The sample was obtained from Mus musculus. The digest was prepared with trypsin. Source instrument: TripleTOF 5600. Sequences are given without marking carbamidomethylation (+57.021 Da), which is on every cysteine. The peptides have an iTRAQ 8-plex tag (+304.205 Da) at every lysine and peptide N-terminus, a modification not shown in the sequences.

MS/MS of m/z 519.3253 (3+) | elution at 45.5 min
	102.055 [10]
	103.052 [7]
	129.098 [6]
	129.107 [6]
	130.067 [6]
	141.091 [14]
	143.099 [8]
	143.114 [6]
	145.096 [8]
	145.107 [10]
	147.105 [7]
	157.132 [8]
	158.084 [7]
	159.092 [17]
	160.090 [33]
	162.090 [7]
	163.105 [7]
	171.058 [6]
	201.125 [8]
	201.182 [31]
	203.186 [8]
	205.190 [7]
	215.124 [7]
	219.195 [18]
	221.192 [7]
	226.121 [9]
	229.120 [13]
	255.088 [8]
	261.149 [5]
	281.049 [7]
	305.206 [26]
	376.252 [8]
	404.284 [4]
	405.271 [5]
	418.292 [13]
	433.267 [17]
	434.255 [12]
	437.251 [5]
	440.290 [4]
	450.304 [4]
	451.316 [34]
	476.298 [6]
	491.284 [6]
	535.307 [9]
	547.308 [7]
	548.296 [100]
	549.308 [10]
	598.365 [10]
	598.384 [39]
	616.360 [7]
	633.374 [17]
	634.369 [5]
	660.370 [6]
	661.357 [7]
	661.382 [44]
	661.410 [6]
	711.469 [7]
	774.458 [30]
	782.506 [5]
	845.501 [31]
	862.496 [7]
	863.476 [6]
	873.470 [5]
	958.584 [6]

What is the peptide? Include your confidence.
1) QDILAIFK (confidence 99%)

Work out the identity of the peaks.
- y1, 451.316
- y2, 598.384
- y3, 711.469
- y4, 782.506
- b1, 433.267
- b2, 548.296
- b3, 661.382
- b4, 774.458
- b5, 845.501
- b6, 958.584
- a1, 405.271

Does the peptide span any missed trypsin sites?
Zero missed sites.

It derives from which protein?
ADP-ribosylation factor GTPase-activating protein 3 (Arfgap3, Q9D8S3), residues 7 to 14.